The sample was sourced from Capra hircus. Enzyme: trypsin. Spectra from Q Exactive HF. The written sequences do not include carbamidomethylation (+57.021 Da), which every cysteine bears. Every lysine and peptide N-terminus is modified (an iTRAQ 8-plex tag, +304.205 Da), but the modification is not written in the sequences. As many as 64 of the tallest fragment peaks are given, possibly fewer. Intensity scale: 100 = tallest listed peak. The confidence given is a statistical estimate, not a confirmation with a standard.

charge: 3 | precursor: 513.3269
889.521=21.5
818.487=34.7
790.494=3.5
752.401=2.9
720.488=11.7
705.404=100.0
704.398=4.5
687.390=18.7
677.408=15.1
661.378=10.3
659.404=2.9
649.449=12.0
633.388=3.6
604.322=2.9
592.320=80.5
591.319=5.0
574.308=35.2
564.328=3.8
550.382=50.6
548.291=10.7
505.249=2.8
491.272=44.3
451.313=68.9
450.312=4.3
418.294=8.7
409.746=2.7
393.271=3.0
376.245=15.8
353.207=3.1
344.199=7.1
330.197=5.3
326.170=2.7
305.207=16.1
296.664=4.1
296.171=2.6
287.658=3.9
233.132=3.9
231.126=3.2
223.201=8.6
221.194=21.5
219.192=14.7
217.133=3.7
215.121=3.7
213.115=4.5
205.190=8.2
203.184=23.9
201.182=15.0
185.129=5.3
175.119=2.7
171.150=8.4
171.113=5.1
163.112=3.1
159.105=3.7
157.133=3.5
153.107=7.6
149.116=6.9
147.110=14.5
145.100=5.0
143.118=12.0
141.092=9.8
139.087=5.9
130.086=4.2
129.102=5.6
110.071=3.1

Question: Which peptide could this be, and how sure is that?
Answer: ADTLLAVVK
How sure: 99%

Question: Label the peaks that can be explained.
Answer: [(143.118, "internal AV-CO"), (157.133, "internal LA-CO"), (171.113, "internal AV"), (185.129, "internal LA"), (305.207, "whole tag"), (376.245, "b1"), (451.313, "y1"), (491.272, "b2"), (550.382, "y2"), (564.328, "a3"), (574.308, "b3-H2O"), (592.320, "b3"), (649.449, "y3"), (677.408, "a4"), (687.390, "b4-H2O"), (705.404, "b4"), (720.488, "y4"), (790.494, "a5"), (818.487, "b5"), (889.521, "b6")]

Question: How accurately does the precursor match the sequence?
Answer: From the calculated m/z, 513.3306, an error of -7.3 ppm follows.